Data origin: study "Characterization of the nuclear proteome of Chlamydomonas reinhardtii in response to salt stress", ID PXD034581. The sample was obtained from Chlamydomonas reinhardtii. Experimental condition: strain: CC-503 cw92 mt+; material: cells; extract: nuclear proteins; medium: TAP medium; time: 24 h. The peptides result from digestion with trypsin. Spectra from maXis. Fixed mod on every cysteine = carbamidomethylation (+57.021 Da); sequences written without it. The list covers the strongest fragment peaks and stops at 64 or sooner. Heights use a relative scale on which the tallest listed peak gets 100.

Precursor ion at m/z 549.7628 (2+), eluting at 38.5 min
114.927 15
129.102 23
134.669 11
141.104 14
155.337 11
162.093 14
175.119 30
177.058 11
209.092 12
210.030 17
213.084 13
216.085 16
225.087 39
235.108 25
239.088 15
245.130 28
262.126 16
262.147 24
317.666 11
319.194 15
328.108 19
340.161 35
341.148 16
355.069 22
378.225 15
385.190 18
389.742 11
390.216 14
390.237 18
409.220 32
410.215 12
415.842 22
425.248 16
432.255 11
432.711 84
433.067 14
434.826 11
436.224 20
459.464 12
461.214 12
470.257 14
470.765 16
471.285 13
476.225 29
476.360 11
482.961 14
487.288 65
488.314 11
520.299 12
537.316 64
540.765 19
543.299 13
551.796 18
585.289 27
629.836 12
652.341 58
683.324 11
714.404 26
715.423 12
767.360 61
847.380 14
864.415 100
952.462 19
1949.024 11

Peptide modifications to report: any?
No modification to report.

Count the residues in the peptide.
9 residues in total.

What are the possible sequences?
FSPDDKFSR
Posterior probability: 99%

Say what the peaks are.
175.119: y1, 235.108: b2, 262.147: y2, 317.666: y5-18^2+, 409.220: y3, 432.711: y7^2+, 476.225: y8^2+, 537.316: y4, 540.765: precursor-18^2+, 652.341: y5, 767.360: y6, 847.380: y7-17, 864.415: y7

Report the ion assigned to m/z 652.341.
m/z 652.341 = y5; the last 5 residues (DKFSR), charge 1+.

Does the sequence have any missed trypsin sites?
n = 1; after K6.

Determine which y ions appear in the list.
y1, y2, y3, y4, y5, y6, y7 and y8.

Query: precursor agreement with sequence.
The deviation from the calculated m/z of 549.7644 is -2.8 ppm.